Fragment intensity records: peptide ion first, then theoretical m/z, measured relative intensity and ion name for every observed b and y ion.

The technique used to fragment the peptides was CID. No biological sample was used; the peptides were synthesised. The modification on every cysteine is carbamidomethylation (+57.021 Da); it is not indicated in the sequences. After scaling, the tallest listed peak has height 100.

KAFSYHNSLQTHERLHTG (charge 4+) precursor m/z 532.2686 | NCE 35
{174.108, 1} b3++
{177.087, 8} y2
{195.115, 1} y5+++
{200.139, 3} b2
{214.119, 2} y4++
{238.129, 1} y6+++
{245.459, 2} b6+++
{283.473, 2} b7+++
{283.816, 2} y7+++
{299.155, 2} b5++
{312.484, 3} b8+++
{314.146, 5} y3
{317.498, 2} y8+++
{347.208, 4} b3
{350.179, 2} b9+++
{356.690, 4} y6++
{360.184, 4} y9+++
{367.685, 14} b6++
{397.879, 4} y10+++
{424.706, 14} b7++
{425.220, 18} y7++
{426.547, 5} b11+++
{426.890, 6} y11+++
{427.230, 6} y4
{434.240, 5} b4
{464.904, 7} y12+++
{468.222, 16} b8++
{472.234, 12} b12+++
{475.744, 7} y8++
{515.248, 29} b13+++
{524.764, 4} b9++
{539.773, 8} y9++
{567.281, 8} b14+++
{583.331, 9} y5
{588.793, 21} b10++
{593.956, 29} y15+++
{596.315, 22} y10++
{597.303, 20} b5
{639.317, 12} b11++
{639.831, 51} y11++
{642.978, 41} y16+++
{650.662, 34} b16+++
{684.345, 23} b17+++
{696.853, 100} y12++
{707.847, 5} b12++
{712.374, 13} y6
{734.362, 34} b6
{765.382, 18} y13++
{772.368, 3} b13++
{846.914, 5} y14++
{848.405, 2} b7
{849.433, 6} y7
{850.419, 4} b14++
{890.430, 14} y15++
{906.961, 5} b15++
{935.437, 2} b8
{950.480, 3} y8
{975.490, 1} b16++
{999.482, 1} y17++
{1048.521, 1} b9

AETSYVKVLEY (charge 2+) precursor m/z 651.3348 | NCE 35
{182.081, 1} y1
{201.087, 6} b2
{302.135, 9} b3
{311.124, 21} y2
{326.189, 1} y5++
{389.167, 3} b4
{390.200, 1} b7++
{424.208, 11} y3
{457.255, 1} y7++
{496.277, 4} b9++
{500.771, 1} y8++
{523.276, 12} y4
{552.230, 25} b5
{560.798, 56} b10++
{651.298, 1} b6
{651.371, 1} y5
{750.440, 60} y6
{779.393, 6} b7
{878.462, 26} b8
{913.503, 22} y7
{991.546, 100} b9
{1000.535, 16} y8
{1101.583, 29} y9
{1120.589, 86} b10

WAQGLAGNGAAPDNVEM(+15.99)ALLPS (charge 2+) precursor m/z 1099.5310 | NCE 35
{316.187, 3} y3
{386.182, 2} b3
{429.271, 1} y4
{500.308, 1} y5
{556.288, 6} b5
{627.325, 7} b6
{647.343, 1} y6
{776.386, 1} y7
{798.389, 6} b8
{855.411, 9} b9
{875.454, 2} y8
{926.448, 29} b10
{989.497, 58} y9
{997.485, 100} b11
{1201.577, 66} y11
{1209.565, 1} b13
{1272.614, 22} y12
{1323.608, 1} b14
{1343.651, 1} y13
{1400.673, 7} y14
{1422.676, 9} b15
{1551.719, 5} b16
{1571.737, 8} y16
{1642.774, 7} y17
{1698.754, 1} b17
{1769.791, 1} b18
{1812.880, 1} y19
{1882.875, 34} b19
{1995.959, 78} b20

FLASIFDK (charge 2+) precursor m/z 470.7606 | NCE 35
{147.113, 1} y1
{261.160, 27} b2
{262.140, 3} y2
{332.197, 5} b3
{340.684, 1} y6++
{397.226, 1} y7++
{409.208, 3} y3
{419.229, 1} b4
{522.292, 2} y4
{532.313, 1} b5
{609.324, 12} y5
{679.381, 1} b6
{680.361, 100} y6
{793.445, 3} y7
{794.408, 2} b7

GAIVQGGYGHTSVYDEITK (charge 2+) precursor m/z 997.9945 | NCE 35
{341.218, 10} b4
{361.245, 16} y3
{469.277, 6} b5
{490.287, 40} y4
{521.259, 2} b11++
{526.298, 4} b6
{528.266, 1} y9++
{564.775, 1} b12++
{583.320, 5} b7
{596.796, 2} y10++
{605.314, 28} y5
{614.309, 1} b13++
{625.307, 2} y11++
{735.349, 7} y13++
{746.383, 13} b8
{753.355, 6} b15++
{763.860, 38} y14++
{768.377, 69} y6
{803.405, 10} b9
{817.876, 18} b16++
{827.889, 27} y15++
{867.446, 18} y7
{874.418, 4} b17++
{877.423, 100} y16++
{924.942, 14} b18++
{933.965, 39} y17++
{940.464, 41} b10
{954.478, 49} y8
{969.484, 4} y18++
{1041.511, 29} b11
{1055.526, 60} y9
{1128.543, 10} b12
{1192.584, 44} y10
{1227.612, 47} b13
{1249.606, 95} y11
{1390.675, 22} b14
{1412.669, 27} y12
{1469.691, 31} y13
{1505.702, 43} b15
{1526.712, 87} y14
{1634.745, 16} b16
{1654.771, 16} y15
{1747.829, 25} b17
{1753.839, 4} y16
{1848.876, 4} b18
{1866.923, 1} y17

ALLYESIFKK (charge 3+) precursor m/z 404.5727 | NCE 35
{147.113, 1} y1
{185.128, 11} b2
{211.642, 1} y3++
{268.184, 1} y4++
{275.208, 1} y2
{298.213, 2} b3
{311.700, 1} y5++
{376.221, 1} y6++
{422.276, 1} y3
{457.753, 12} y7++
{461.276, 1} b4
{514.295, 100} y8++
{533.303, 1} b9++
{535.360, 1} y4
{570.837, 6} y9++
{590.318, 1} b5
{622.392, 1} y5
{677.350, 1} b6
{751.435, 1} y6
{790.435, 1} b7
{914.498, 1} y7